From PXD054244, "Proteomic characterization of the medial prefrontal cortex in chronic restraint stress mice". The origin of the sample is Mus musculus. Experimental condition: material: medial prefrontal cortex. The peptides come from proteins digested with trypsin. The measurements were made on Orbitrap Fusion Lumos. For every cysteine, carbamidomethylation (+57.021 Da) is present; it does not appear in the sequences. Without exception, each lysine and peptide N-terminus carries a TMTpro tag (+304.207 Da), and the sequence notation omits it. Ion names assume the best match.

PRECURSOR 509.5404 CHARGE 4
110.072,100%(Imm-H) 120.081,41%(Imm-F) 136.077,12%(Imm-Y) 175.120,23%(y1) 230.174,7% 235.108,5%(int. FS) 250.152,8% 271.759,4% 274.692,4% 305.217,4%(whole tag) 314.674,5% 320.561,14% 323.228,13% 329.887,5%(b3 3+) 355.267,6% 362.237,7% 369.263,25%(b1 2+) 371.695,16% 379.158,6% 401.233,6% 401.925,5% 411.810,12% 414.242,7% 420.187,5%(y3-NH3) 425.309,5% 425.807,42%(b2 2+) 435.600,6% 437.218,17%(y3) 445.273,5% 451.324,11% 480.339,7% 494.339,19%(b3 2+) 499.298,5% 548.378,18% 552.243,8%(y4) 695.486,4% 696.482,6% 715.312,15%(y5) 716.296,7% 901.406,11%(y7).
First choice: KLHFSVYDFDR (almost certain)
Mass error: +6.9 ppm | Matched intensity: 63% | Cleavages seen: 8 of 10 | Order taken from the database: S5-V6, F9-D10